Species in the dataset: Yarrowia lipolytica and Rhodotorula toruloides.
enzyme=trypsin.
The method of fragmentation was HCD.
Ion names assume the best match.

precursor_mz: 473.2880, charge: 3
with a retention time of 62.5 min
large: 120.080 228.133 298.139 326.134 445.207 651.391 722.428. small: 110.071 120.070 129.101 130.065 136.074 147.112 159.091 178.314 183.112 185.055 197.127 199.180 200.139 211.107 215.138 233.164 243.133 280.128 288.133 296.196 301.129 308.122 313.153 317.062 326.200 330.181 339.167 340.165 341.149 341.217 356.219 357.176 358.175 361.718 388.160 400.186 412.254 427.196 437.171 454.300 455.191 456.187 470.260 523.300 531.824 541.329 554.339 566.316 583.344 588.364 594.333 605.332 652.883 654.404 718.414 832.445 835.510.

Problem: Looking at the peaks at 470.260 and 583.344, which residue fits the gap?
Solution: It works out to 113.084, which fits leucine or isoleucine (L/I) (residue mass 113.084).

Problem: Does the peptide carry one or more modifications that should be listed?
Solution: No, none.

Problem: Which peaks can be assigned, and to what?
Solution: 129.101: y1-H2O, 147.112: y1, 215.138: a2, 243.133: b2, 326.200: y6++, 339.167: internal-EIN-H2O, 341.217: internal-INL, 356.219: b3, 357.176: internal-EIN, 361.718: y7++, 412.254: internal-NLIA, 454.300: internal-INLI, 470.260: b4, 531.824: y10++, 554.339: y5, 566.316: b5-NH3, 583.344: b5, 588.364: y11++, 651.391: y6, 652.883: y12++, 722.428: y7, 835.510: y8

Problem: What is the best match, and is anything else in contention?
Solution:
- LEINLIAPPRPGK, probability 99%